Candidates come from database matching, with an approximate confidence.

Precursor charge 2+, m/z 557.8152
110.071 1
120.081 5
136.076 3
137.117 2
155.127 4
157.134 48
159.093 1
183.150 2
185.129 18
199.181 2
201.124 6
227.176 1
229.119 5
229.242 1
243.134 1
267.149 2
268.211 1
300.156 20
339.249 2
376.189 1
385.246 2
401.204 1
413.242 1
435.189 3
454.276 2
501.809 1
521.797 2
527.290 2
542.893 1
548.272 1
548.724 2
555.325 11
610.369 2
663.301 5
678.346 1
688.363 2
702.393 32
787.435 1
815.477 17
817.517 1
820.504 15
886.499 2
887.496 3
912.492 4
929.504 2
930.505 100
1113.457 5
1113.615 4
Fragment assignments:
155.127 → y1
268.211 → y2
339.249 → y3
454.276 → y4
555.325 → y5
702.393 → y6
815.477 → y7
930.505 → y8
185.129 → b2
300.156 → b3
413.242 → b4
137.117 → y1-H2O
912.492 → y8-H2O
157.134 → a2
385.246 → a4
201.124 → int(ID-CO)
229.119 → int(ID)
376.189 → int(DLF)
401.204 → int(TDAI)
435.189 → int(FTDA)
120.081 → imm F
Candidates: {"AIDLFTDAIK[Label:13C(6)15N(2)]": "99%"}
Elemental formula: C45[13C]6H83N9[15N]2O16; Theoretical neutral mass: 1113.6161 Da; Precursor mass error: -0.2 ppm; Backbone bonds with an ion: 8 of 9; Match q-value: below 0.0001; Precursor neutral mass: 1113.616 Da; Order taken from the database: A1-I2

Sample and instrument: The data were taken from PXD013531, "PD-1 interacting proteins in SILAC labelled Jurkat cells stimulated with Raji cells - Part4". Taxon: Homo sapiens. Conditions of this sample: strain: Jurkat T cells with heavy-labelled Raji B cells; material: PD-1-OST affinity-purified complexes from cell lysate; extract: Strep-Tactin affinity purification. Digest: trypsin. Instrument | Orbitrap Fusion Lumos. Charge deconvolution was applied to those fragments whose charge was readable.